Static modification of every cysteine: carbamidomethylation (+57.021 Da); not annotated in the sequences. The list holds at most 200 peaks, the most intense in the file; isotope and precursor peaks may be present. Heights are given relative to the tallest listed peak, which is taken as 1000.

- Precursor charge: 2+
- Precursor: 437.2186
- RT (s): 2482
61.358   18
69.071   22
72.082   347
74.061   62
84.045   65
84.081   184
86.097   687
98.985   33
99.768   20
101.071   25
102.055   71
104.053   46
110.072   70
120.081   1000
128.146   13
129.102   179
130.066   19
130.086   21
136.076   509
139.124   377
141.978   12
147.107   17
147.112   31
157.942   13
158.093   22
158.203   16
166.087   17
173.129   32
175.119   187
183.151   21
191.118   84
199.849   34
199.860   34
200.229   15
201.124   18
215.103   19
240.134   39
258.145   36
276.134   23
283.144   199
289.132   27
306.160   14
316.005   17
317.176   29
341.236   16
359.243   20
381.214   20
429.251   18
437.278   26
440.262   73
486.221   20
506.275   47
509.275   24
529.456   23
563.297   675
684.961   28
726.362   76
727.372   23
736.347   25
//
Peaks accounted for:
  86.097 L/I immonium
  104.053 M immonium
  120.081 F immonium
  136.076 Y immonium
  158.093 y1-NH3
  173.129 internal SL-CO
  175.119 y1
  201.124 internal SL
  240.134 internal GSL-H2O
  258.145 internal GSL
  283.144 a2
  289.132 y2-NH3
  306.160 y2
  506.275 y4
  563.297 y5
  726.362 y6
  727.372 y6 13C
First choice: FYGSLMR - almost certain, 98%
Modifications: none | Precursor mass error: +1.4 ppm | Intensity explained: 62% | Bond coverage: 5 of 6 | Residues the ladder does not order: S4-L5

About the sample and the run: The sample is from Schistosoma mansoni. The sample: material: esophageal fragment; time: adult, 45 days after mouse infection. The proteins underwent trypsin digestion.